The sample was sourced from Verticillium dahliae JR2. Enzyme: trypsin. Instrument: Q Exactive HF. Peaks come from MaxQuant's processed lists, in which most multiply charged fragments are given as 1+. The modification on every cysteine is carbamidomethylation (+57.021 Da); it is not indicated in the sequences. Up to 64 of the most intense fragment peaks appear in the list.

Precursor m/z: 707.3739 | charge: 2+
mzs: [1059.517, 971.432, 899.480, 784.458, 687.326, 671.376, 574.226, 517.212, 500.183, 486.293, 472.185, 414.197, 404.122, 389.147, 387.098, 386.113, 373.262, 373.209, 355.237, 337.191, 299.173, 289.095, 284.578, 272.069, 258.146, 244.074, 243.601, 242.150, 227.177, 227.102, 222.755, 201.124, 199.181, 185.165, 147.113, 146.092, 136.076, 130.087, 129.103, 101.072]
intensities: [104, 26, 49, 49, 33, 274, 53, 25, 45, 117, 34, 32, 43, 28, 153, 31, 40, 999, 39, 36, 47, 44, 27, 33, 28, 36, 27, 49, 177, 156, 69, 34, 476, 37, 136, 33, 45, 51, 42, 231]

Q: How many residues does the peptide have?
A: Length: 12 residues.

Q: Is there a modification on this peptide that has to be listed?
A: No modification to report.

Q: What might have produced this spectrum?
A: LLQCDIGQIPEK, 0.99

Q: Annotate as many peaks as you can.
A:
  373.209 y3
  199.181 a2
  671.376 y6
  101.072 immonium Q
  227.177 b2
  227.102 internal PE
  147.113 y1
  486.293 y4
  1059.517 y9
  130.087 y1-NH3
  899.480 y8
  784.458 y7
  242.150 internal LQ
  299.173 internal IGQ
  289.095 internal QC
  404.122 internal QCD
  129.103 y1-H2O
  355.237 b3
  414.197 internal DIGQ
  389.147 internal CDI
  258.146 y2-H2O

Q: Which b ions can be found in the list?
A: b2 and b3.

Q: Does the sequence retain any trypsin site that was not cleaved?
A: No, none.

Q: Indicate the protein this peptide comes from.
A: Uncharacterized protein (BJF96_g1125, A0A2J8F6R5), residues 79 to 90.